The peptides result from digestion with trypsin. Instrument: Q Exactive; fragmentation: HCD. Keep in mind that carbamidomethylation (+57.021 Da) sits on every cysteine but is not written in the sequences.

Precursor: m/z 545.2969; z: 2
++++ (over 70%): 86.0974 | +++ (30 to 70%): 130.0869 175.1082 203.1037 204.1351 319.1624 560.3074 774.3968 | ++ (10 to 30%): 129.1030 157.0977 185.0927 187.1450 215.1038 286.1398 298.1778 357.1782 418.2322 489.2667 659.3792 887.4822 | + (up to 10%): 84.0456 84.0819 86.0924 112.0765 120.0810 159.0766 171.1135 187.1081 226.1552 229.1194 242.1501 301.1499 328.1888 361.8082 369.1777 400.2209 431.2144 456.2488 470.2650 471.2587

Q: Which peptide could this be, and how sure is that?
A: TTIDVAAVN(deam)GK
Match confidence: 99%
Not ruled out: none found

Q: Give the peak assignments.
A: 84.0819 immonium K-NH3; 86.0974 immonium L/I; 129.1030 y1-H2O; 130.0869 y1-NH3; 171.1135 internal VA; 175.1082 a2; 185.0927 b2-H2O; 187.1081 y2-NH3; 203.1037 b2; 204.1351 y2; 215.1038 internal DV; 229.1194 internal ID; 242.1501 internal VAA; 286.1398 internal DVA; 298.1778 b3-H2O; 301.1499 y3-H2O; 319.1624 y3; 328.1888 internal IDV; 357.1782 internal DVAA; 400.2209 y4-H2O; 418.2322 y4; 431.2144 b4; 489.2667 y5; 560.3074 y6; 659.3792 y7; 774.3968 y8; 887.4822 y9

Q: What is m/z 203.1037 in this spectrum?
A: The identity of the m/z 203.1037 peak is b2: the first 2 residues (TT), charge 1+.

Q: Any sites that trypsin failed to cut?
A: Zero.